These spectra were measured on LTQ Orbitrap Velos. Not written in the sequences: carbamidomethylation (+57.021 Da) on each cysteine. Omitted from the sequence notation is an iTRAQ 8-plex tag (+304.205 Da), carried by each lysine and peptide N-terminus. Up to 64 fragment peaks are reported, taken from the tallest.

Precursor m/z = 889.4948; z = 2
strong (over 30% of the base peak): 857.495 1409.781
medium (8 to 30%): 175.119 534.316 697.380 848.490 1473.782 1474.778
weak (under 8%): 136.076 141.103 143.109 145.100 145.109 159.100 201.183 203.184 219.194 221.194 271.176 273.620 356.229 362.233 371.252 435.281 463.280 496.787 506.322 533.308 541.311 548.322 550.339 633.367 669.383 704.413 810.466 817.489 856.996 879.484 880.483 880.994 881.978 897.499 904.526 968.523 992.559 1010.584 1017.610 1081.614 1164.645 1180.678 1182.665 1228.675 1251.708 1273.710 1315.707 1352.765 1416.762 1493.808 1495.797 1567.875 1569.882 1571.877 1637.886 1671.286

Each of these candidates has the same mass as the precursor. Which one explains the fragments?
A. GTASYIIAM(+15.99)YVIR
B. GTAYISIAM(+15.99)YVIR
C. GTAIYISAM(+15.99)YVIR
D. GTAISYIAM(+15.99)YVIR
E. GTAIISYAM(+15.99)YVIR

B - GTAYISIAM(+15.99)YVIR. Matching b and y ions: 12 for A, 15 for B, 13 for C, 12 for D and 11 for E.

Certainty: 0.99
Peak labels:
- 136.076: imm Y
- 175.119: y1
- 271.176: y2-NH3
- 362.233: b1
- 435.281: a2
- 463.280: b2
- 506.322: a3
- 533.308: y4-NH3
- 534.316: b3
- 541.311: y9^2+
- 550.339: y4
- 633.367: y5-CH4SO
- 669.383: a4
- 697.380: b4
- 704.413: y6-CH4SO
- 810.466: b5
- 817.489: y7-CH4SO
- 857.495: prec-CH4SO^2+
- 879.484: b6-H2O
- 880.483: prec-H2O^2+
- 880.994: prec-NH3^2+
- 897.499: b6
- 904.526: y8-CH4SO
- 968.523: y8
- 992.559: b7-H2O
- 1010.584: b7
- 1017.610: y9-CH4SO
- 1081.614: b8
- 1164.645: b9-CH4SO
- 1180.678: y10-CH4SO
- 1228.675: b9
- 1251.708: y11-CH4SO
- 1315.707: y11
- 1352.765: y12-CH4SO
- 1416.762: y12